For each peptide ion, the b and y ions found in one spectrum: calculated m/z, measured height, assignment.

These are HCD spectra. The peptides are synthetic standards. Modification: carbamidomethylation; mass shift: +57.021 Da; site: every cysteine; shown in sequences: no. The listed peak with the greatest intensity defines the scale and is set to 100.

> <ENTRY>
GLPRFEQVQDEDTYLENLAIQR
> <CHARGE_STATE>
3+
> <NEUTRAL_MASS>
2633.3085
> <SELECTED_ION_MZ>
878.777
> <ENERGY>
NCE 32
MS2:
171.113 / 5 <b2>
175.119 / 27 <y1>
303.178 / 32 <y2>
416.262 / 36 <y3>
424.267 / 7 <b4>
487.299 / 58 <y4>
571.335 / 3 <b5>
600.383 / 23 <y5>
700.378 / 21 <b6>
714.426 / 65 <y6>
758.357 / 7 <b13++>
828.436 / 40 <b7>
843.468 / 100 <y7>
927.505 / 39 <b8>
956.552 / 86 <y8>
1055.563 / 24 <b9>
1119.616 / 42 <y9>
1170.590 / 19 <b10>
1220.663 / 21 <y10>
1232.609 / 4 <y20++>
1299.633 / 7 <b11>
1335.690 / 14 <y11>
1414.660 / 18 <b12>
1464.733 / 6 <y12>
1515.707 / 8 <b13>
1579.760 / 7 <y13>
1678.771 / 4 <b14>
//

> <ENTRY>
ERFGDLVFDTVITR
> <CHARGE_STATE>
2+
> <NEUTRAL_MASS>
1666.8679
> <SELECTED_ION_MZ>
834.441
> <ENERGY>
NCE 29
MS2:
589.367 / 100 <y5>
605.268 / 100 <b5>
769.920 / 60 <y13++>
817.420 / 20 <b7>
851.462 / 20 <y7>
1063.615 / 60 <y9>
1079.516 / 80 <b9>
//

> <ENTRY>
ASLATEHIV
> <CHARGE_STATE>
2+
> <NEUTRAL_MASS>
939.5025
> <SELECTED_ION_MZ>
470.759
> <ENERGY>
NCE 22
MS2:
118.086 / 10 <y1>
159.076 / 33 <b2>
231.170 / 3 <y2>
272.160 / 24 <b3>
343.198 / 26 <b4>
368.229 / 8 <y3>
391.724 / 51 <y7++>
412.219 / 6 <b8++>
435.240 / 12 <y8++>
444.245 / 3 <b5>
497.272 / 15 <y4>
598.320 / 72 <y5>
669.357 / 100 <y6>
710.347 / 5 <b7>
782.441 / 42 <y7>
823.431 / 6 <b8>
869.473 / 6 <y8>
//

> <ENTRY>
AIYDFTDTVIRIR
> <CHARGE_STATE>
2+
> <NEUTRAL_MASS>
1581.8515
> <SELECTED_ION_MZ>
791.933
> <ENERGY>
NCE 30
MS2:
175.119 / 24 <y1>
185.128 / 17 <b2>
288.203 / 5 <y2>
348.192 / 2 <b3>
379.256 / 47 <y6++>
436.769 / 1 <y7++>
444.304 / 4 <y3>
463.219 / 10 <b4>
487.293 / 5 <y8++>
557.388 / 2 <y4>
560.827 / 100 <y9++>
610.287 / 2 <b5>
618.341 / 9 <y10++>
699.872 / 30 <y11++>
711.335 / 2 <b6>
756.414 / 4 <y12++>
757.504 / 35 <y6>
826.362 / 8 <b7>
872.531 / 7 <y7>
973.579 / 8 <y8>
1120.647 / 4 <y9>
1235.674 / 5 <y10>
1295.663 / 5 <b11>
1398.738 / 2 <y11>
1408.747 / 7 <b12>
//

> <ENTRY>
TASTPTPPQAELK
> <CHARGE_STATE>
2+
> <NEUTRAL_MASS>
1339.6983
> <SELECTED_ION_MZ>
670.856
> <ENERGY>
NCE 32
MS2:
147.113 / 4 <y1>
173.092 / 39 <b2>
260.124 / 8 <b3>
260.197 / 7 <y2>
361.172 / 3 <b4>
389.239 / 1 <y3>
391.724 / 34 <y7++>
442.248 / 2 <y8++>
460.277 / 3 <y4>
490.774 / 19 <y9++>
541.298 / 4 <y10++>
588.335 / 1 <y5>
685.388 / 12 <y6>
782.441 / 100 <y7>
883.488 / 12 <y8>
980.541 / 73 <y9>
1081.589 / 5 <y10>
1168.621 / 9 <y11>
//

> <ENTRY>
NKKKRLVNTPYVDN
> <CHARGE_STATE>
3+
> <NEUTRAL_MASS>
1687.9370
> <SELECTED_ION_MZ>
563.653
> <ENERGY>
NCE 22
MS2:
133.061 / 41 <y1>
248.088 / 50 <y2>
347.156 / 6 <y3>
541.843 / 7 <b9++>
590.370 / 2 <b10++>
607.272 / 2 <y5>
671.901 / 43 <b11++>
721.436 / 100 <b12++>
778.949 / 78 <b13++>
//

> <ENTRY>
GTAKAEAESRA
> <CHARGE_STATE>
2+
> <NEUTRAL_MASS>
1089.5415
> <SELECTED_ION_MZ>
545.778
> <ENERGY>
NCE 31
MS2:
159.076 / 7 <b2>
333.188 / 19 <y3>
358.208 / 5 <b4>
429.246 / 17 <b5>
431.225 / 43 <y8++>
466.743 / 29 <y9++>
501.254 / 7 <b10++>
517.267 / 5 <y10++>
533.268 / 18 <y5>
629.325 / 5 <b7>
662.310 / 47 <y6>
733.348 / 100 <y7>
758.368 / 7 <b8>
861.442 / 15 <y8>
932.480 / 6 <y9>
//

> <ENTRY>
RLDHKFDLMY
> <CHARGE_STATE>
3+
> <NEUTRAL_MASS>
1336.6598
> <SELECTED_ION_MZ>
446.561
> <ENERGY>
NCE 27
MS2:
182.081 / 100 <y1>
261.643 / 1 <b4++>
313.122 / 5 <y2>
325.690 / 4 <b5++>
385.219 / 13 <b3>
399.224 / 4 <b6++>
456.738 / 18 <b7++>
513.280 / 66 <b8++>
578.800 / 42 <b9++>
650.373 / 3 <b5>
797.442 / 1 <b6>
912.469 / 3 <b7>
//

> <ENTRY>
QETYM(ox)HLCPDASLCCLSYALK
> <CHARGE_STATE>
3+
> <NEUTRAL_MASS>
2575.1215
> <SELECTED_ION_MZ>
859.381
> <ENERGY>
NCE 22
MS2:
147.113 / 19 <y1>
258.108 / 22 <b2>
260.197 / 9 <y2>
331.234 / 15 <y3>
359.156 / 6 <b3>
460.203 / 10 <b7++>
494.297 / 13 <y4>
507.741 / 35 <y8++>
540.218 / 26 <b8++>
564.283 / 21 <y9++>
581.329 / 21 <y5>
607.799 / 15 <y10++>
643.318 / 5 <y11++>
646.258 / 10 <b10++>
681.776 / 15 <b11++>
694.413 / 12 <y6>
725.292 / 11 <b12++>
749.357 / 74 <y13++>
781.834 / 11 <b13++>
829.373 / 28 <y14++>
919.398 / 6 <b7>
998.407 / 4 <b16++>
1014.475 / 100 <y8>
1079.428 / 26 <b8>
1109.494 / 5 <y18++>
1127.559 / 29 <y9>
1160.017 / 31 <y19++>
1214.591 / 33 <y10>
1285.628 / 12 <y11>
1497.708 / 21 <y13>
//

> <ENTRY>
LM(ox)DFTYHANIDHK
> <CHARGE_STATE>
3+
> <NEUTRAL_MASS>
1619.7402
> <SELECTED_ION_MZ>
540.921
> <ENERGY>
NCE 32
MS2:
147.113 / 28 <y1>
261.127 / 34 <b2>
284.172 / 100 <y2>
349.185 / 1 <y6++>
376.154 / 15 <b3>
399.199 / 13 <y3>
417.714 / 22 <y7++>
462.700 / 6 <b7++>
498.218 / 4 <b8++>
499.246 / 13 <y8++>
512.283 / 6 <y4>
549.770 / 18 <y9++>
555.240 / 2 <b9++>
623.304 / 22 <y10++>
626.326 / 17 <y5>
669.295 / 3 <b11++>
680.818 / 53 <y11++>
697.363 / 39 <y6>
737.825 / 1 <b12++>
754.335 / 32 <y12++>
787.333 / 1 <b6>
834.422 / 24 <y7>
997.485 / 10 <y8>
1098.533 / 7 <y9>
1109.472 / 3 <b9>
1245.601 / 1 <y10>
1337.583 / 2 <b11>
//

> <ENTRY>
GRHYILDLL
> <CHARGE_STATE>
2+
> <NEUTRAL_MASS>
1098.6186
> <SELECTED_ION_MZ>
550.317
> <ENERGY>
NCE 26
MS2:
132.102 / 4 <y1>
245.186 / 13 <y2>
314.172 / 5 <b5++>
351.189 / 2 <b3>
360.213 / 2 <y3>
370.714 / 5 <b6++>
428.227 / 100 <b7++>
473.297 / 3 <y4>
484.769 / 44 <b8++>
514.252 / 5 <b4>
521.806 / 2 <y8++>
627.336 / 17 <b5>
740.420 / 13 <b6>
855.447 / 40 <b7>
968.531 / 9 <b8>
//

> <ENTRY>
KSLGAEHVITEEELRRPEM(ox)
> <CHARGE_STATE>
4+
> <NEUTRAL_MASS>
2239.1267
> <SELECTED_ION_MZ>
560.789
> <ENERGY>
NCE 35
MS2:
166.053 / 39 <y1>
216.134 / 6 <b2>
329.218 / 1 <b3>
362.193 / 44 <b7++>
389.212 / 1 <b11+++>
392.149 / 6 <y3>
409.221 / 26 <y6++>
411.727 / 11 <b8++>
457.277 / 4 <b5>
468.269 / 2 <b9++>
473.742 / 9 <y7++>
538.264 / 9 <y8++>
548.250 / 2 <y4>
552.279 / 28 <y13+++>
586.320 / 22 <b6>
595.293 / 15 <y14+++>
602.785 / 5 <y9++>
618.972 / 5 <y15+++>
637.979 / 32 <y16+++>
647.836 / 2 <b12++>
649.353 / 2 <b17+++>
653.309 / 45 <y10++>
675.674 / 28 <y17+++>
704.685 / 46 <y18+++>
709.851 / 100 <y11++>
712.357 / 2 <b13++>
723.378 / 25 <b7>
759.385 / 58 <y12++>
822.447 / 4 <b8>
827.914 / 21 <y13++>
892.436 / 11 <y14++>
927.954 / 4 <y15++>
956.465 / 22 <y16++>
//